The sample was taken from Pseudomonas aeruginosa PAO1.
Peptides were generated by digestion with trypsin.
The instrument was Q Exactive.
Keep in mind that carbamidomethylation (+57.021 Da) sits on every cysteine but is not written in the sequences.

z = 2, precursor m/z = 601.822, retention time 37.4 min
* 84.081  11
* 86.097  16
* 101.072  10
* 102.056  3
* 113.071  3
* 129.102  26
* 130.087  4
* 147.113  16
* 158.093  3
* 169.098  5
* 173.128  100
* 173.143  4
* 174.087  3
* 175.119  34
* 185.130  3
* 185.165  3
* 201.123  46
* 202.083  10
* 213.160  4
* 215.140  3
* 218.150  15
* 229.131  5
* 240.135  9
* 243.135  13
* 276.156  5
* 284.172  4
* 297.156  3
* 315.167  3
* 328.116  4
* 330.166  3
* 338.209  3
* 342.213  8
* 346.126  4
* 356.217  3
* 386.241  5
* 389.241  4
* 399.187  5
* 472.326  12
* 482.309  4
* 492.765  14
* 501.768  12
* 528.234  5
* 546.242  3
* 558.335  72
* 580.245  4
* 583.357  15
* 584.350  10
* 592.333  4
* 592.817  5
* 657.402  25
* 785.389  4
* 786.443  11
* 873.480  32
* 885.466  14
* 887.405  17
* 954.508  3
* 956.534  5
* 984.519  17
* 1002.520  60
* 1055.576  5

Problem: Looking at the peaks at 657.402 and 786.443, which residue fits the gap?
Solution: Measured gap 129.041 versus residue mass 129.043: a match to glutamate (E).

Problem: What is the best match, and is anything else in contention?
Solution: TVESEVPSARK, probability 0.99

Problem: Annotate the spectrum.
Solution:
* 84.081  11 [K-NH3 immonium]
* 86.097  16 [unknown]
* 101.072  10 [unknown]
* 102.056  3 [E immonium]
* 113.071  3 [unknown]
* 129.102  26 [y1-H2O]
* 130.087  4 [y1-NH3]
* 147.113  16 [y1]
* 158.093  3 [unknown]
* 169.098  5 [unknown]
* 173.128  100 [a2]
* 173.143  4 [unknown]
* 174.087  3 [unknown]
* 175.119  34 [unknown]
* 185.130  3 [unknown]
* 185.165  3 [unknown]
* 201.123  46 [b2]
* 202.083  10 [unknown]
* 213.160  4 [unknown]
* 215.140  3 [unknown]
* 218.150  15 [unknown]
* 229.131  5 [unknown]
* 240.135  9 [unknown]
* 243.135  13 [unknown]
* 276.156  5 [unknown]
* 284.172  4 [unknown]
* 297.156  3 [unknown]
* 315.167  3 [unknown]
* 328.116  4 [internal ESE-H2O]
* 330.166  3 [b3]
* 338.209  3 [unknown]
* 342.213  8 [unknown]
* 346.126  4 [internal ESE]
* 356.217  3 [unknown]
* 386.241  5 [unknown]
* 389.241  4 [unknown]
* 399.187  5 [b4-H2O]
* 472.326  12 [unknown]
* 482.309  4 [unknown]
* 492.765  14 [y9-H2O++]
* 501.768  12 [y9++]
* 528.234  5 [b5-H2O]
* 546.242  3 [b5]
* 558.335  72 [y5]
* 580.245  4 [unknown]
* 583.357  15 [unknown]
* 584.350  10 [unknown]
* 592.333  4 [unknown]
* 592.817  5 [prec-H2O++]
* 657.402  25 [y6]
* 785.389  4 [unknown]
* 786.443  11 [y7]
* 873.480  32 [y8]
* 885.466  14 [unknown]
* 887.405  17 [unknown]
* 954.508  3 [unknown]
* 956.534  5 [unknown]
* 984.519  17 [y9-H2O]
* 1002.520  60 [y9]
* 1055.576  5 [unknown]

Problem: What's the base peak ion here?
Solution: m/z 173.128, ion a2, the first 2 residues (TV), charge 1+, minus CO.

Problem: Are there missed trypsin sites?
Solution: The missed-cleavage count is 1, with no cut after R10.

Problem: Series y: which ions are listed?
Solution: y1, y5, y6, y7, y8 and y9.

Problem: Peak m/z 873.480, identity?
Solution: Peak at m/z 873.480, assigned y8: the last 8 residues (SEVPSARK), charge 1+.